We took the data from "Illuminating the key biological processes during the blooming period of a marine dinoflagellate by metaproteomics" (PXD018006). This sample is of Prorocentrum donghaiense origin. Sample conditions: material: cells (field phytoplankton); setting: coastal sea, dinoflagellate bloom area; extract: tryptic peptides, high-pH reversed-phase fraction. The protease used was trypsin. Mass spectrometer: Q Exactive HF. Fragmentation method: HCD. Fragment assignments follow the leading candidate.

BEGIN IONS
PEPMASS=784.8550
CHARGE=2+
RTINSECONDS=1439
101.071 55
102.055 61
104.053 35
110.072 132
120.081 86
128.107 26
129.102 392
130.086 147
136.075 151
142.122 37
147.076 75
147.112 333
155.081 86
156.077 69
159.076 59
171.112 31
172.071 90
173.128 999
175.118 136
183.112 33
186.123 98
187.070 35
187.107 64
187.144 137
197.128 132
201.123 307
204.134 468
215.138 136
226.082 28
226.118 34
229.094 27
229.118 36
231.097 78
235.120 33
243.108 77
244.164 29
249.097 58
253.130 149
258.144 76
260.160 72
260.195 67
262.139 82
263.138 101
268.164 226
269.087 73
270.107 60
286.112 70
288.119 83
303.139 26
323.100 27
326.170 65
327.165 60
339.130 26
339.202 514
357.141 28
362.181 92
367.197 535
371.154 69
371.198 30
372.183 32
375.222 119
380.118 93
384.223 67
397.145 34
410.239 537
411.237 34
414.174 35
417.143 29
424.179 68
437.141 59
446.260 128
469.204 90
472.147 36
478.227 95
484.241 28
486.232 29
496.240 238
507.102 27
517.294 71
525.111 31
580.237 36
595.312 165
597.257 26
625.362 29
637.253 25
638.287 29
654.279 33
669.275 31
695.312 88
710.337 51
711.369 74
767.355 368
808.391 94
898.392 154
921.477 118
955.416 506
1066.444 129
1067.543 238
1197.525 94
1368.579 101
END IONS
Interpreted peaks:
- y1 +K, 147.112
- y2 +G, 204.134
- y3 +Y, 367.197
- y4 +E, 496.240
- y5 +V, 595.312
- y6 +D, 710.337
- y7 +G, 767.355
- y8 +M, 898.392
- y9 +G, 955.416
- y11 +NQ, 1197.525
- y13 +GN, 1368.579
- b2 +SI, 201.123
- b3 +G, 258.144
- b4 +N, 372.183
- b5 +N, 486.232
- y1-H2O, 129.102
- y1-NH3, 130.086
- y2-H2O, 186.123
- y2-NH3, 187.107
- y4-H2O, 478.227
- y10-NH3, 1066.444
- b2-H2O, 183.112
- b5-NH3, 469.204
- b6-NH3, 597.257
- b7-NH3, 654.279
- a2, 173.128
- int(IG), 171.112
- int(GN), 172.071
- int(NN), 229.094
- int(VE), 229.118
- int(NQ), 243.108
- int(GNN), 286.112
- int(GNNQ), 414.174
- imm. Q, 101.071
- imm. E, 102.055
- imm. M, 104.053
- imm. Y, 136.075
Possible identities:
#1 SIGNNQGMGDVEYGK [99%]
Mods: none; Molecular formula: C64H101N19O25S; Theoretical neutral mass: 1567.6937 Da; Share of listed intensity explained: 54%; Bond coverage: 13 of 14; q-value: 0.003; Observed mass: 1567.695 Da; Residues the ladder does not order: S1-I2